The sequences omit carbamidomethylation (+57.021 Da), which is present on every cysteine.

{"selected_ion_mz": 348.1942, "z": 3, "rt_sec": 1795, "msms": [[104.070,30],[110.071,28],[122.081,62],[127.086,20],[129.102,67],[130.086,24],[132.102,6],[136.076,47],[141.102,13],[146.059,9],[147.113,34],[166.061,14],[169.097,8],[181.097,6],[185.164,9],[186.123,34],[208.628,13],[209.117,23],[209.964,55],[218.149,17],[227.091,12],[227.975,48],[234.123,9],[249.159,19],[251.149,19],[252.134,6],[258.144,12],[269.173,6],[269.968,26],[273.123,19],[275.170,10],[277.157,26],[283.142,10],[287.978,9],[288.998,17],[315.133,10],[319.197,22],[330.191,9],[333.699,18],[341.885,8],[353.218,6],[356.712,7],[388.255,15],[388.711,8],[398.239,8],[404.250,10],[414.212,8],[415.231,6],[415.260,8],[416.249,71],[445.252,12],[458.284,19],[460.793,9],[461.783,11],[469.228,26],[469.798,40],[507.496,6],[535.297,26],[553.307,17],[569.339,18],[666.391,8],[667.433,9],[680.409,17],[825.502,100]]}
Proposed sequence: NVYIHPTAK
Estimated confidence: 0.99
Modified residues: none
Elemental formula: C48H75N13O13
Monoisotopic mass: 1041.5607 Da
Mass error: +0.0 ppm
Intensity explained: 37%
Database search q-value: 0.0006
Protein's organism: Homo sapiens
Measured neutral mass: 1041.561 Da
Order taken from the database: N1-V2
What each peak is:
110.071 → imm(H)
129.102 → y1-H2O
130.086 → y1-NH3
136.076 → imm(Y)
147.113 → y1
186.123 → a2
208.628 → y4²⁺
218.149 → y2
277.157 → y5²⁺
319.197 → y3
333.699 → y6²⁺
398.239 → y4-H2O
414.212 → YIH internal
415.231 → y7²⁺
416.249 → y4
535.297 → y5-H2O
553.307 → y5
666.391 → y6

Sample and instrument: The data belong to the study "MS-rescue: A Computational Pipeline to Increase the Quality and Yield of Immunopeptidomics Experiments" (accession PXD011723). Organism(s): Homo sapiens. Was there a digestion step? No, the peptides were measured without protease treatment. Measured on Orbitrap Fusion Lumos.